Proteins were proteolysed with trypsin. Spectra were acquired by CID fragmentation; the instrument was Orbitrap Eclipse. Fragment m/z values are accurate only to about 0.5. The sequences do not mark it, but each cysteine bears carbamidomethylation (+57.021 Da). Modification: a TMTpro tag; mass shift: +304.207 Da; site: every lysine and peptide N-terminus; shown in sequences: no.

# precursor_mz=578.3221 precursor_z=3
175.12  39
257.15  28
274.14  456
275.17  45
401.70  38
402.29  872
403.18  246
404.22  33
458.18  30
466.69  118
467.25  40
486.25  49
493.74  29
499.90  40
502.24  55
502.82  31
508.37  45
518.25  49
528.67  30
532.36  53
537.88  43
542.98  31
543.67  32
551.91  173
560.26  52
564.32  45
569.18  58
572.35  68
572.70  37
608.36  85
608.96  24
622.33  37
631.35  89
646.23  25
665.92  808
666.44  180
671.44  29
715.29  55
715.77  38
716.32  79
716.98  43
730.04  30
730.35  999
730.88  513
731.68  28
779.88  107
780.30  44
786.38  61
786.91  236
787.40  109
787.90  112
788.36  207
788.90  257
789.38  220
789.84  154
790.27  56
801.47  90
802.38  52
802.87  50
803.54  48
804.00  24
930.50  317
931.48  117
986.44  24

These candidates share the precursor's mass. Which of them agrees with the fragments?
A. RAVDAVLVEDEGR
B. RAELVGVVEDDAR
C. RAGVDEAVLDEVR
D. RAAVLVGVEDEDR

Answer: C (RAGVDEAVLDEVR). Count the b and y ions that match: 5 for A, 6 for B, 19 for C and 5 for D.

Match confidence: 99%
Matched peaks:
402.29: b5++
665.92: b10++
730.88: b11++
274.14: y2
930.50: y8
551.91: b8++
466.69: b6++
931.48: y8 isotope
779.88: b12++
801.47: y7
631.35: y5
608.36: b9++
502.24: b7++
532.36: b2
802.38: y7 isotope
518.25: y4
175.12: y1
671.44: b4-NH3
257.15: y2-NH3